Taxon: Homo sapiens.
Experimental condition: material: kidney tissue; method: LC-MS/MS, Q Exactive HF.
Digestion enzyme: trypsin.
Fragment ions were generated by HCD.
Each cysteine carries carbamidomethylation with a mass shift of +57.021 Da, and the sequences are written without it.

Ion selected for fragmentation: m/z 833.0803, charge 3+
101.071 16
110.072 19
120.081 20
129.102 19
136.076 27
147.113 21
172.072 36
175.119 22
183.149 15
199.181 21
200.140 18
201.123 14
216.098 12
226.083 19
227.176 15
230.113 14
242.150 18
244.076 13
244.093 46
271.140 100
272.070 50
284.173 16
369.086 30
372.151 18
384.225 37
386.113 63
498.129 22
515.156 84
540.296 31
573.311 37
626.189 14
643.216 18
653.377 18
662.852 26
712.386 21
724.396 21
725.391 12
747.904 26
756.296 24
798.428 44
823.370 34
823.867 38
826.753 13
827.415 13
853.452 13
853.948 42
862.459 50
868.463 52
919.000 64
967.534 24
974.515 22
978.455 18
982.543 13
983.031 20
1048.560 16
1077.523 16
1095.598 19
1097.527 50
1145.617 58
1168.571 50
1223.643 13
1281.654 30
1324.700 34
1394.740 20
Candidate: CQNEQLQTAVTQQVSQIQQHK as its M+1 isotope (prob. 90%)
Formula: C102H170N34O37S; Calculated mass: 2495.2187 Da; Intensity explained: 53%; Bonds covered: 14 of 20; From protein: General vesicular transport factor p115 (USO1, O60763); Protein positions: 678-698; Residues whose order the peaks leave open: C1-E4, S15-Q16, I17-Q19
Marked peaks: 515.16 -> b4-NH3, 919.00 -> y16²⁺, 386.11 -> b3-NH3, 868.46 -> y7, 862.46 -> y15²⁺, 272.07 -> b2-NH3, 244.09 -> int(NE), 798.43 -> y14²⁺, 853.95 -> y15-NH3²⁺, 1324.70 -> y11, 747.90 -> y13²⁺, 662.85 -> y11²⁺, 967.53 -> y8, 756.30 -> b6-NH3, 974.52 -> y17-NH3²⁺, 147.11 -> y1, 712.39 -> y12²⁺, 983.03 -> y17²⁺, 1095.60 -> y9, 226.08 -> int(NE-H2O), 129.10 -> y1-H2O, 110.07 -> imm. H, 372.15 -> int(QNE), 643.22 -> b5-NH3, 242.15 -> int(QL), 653.38 -> y5, 284.17 -> y2, 101.07 -> imm. Q, 230.11 -> int(QT), 201.12 -> int(VT), 853.45 -> y15-H2O²⁺, 1223.64 -> y10, 216.10 -> int(SQ)